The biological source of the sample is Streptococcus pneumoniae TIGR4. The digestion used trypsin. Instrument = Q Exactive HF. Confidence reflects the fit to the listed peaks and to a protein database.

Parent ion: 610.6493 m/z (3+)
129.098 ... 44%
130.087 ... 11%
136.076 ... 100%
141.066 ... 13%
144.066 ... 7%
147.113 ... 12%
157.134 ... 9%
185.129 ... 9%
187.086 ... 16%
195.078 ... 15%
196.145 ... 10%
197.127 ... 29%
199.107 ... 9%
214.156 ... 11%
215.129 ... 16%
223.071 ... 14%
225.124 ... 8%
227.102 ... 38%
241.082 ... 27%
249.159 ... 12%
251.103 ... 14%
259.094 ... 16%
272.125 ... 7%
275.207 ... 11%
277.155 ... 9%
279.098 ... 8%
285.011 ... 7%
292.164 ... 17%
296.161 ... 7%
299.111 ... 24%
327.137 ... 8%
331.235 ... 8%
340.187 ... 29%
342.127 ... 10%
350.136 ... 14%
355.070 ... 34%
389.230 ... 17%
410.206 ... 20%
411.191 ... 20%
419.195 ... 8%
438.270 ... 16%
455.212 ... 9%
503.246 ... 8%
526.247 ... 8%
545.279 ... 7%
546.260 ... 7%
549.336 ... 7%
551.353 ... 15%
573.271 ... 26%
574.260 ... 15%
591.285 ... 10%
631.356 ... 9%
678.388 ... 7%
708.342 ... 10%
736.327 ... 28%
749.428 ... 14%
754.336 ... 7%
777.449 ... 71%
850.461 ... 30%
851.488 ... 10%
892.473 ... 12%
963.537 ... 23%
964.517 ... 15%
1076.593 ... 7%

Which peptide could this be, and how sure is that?
#1 QLADYYLADPEIYKK (almost certain, 99%)

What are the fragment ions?
136.076  immonium Y
777.449  y(6)
340.187  int. PEI
736.327  b(6)-H2O
573.271  b(5)-H2O
410.206  b(4)-H2O
411.191  b(4)-NH3
389.230  y(6)++
438.270  y(3)
551.353  y(4)
574.260  b(5)-NH3
350.136  int. ADY
147.113  y(1)
892.473  y(7)
275.207  y(2)
214.156  a(2)
130.087  y(1)-NH3
342.127  int. DPE
591.285  b(5)
455.212  int. DPEI
225.124  b(2)-NH3
503.246  int. PEIY
1076.593  y(9)
754.336  b(6)
296.161  b(3)-NH3